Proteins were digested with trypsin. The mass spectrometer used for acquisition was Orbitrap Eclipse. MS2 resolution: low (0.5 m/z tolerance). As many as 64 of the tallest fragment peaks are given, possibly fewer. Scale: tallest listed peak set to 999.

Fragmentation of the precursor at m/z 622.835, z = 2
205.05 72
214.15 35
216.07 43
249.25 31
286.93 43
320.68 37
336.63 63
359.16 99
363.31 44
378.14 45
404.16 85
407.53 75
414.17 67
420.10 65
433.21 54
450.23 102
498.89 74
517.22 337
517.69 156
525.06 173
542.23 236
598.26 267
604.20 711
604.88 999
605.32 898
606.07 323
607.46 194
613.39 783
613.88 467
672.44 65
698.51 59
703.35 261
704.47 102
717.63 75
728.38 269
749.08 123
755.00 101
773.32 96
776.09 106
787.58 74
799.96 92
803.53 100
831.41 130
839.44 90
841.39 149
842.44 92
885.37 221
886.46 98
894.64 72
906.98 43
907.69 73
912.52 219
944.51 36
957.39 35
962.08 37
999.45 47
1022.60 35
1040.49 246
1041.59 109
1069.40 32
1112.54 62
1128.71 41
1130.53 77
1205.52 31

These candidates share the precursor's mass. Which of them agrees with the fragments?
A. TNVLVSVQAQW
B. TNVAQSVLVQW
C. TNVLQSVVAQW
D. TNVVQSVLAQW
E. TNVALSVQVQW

TNVVQSVLAQW, listed as D. The number of matched b and y ions is 7 for A, 4 for B, 6 for C, 12 for D and 5 for E.

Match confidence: very high
Fragment matches: y1 205.05, y3 404.16, y4 517.22, y6 703.35, y7 831.41, b2 216.07, b4 414.17, b5 542.23, b7 728.38, b8 841.39, b9 912.52, b10 1040.49, b10-H2O 1022.60, prec-H2O^2 613.39, y6 13C 704.47, b8 13C 842.44, b10 13C 1041.59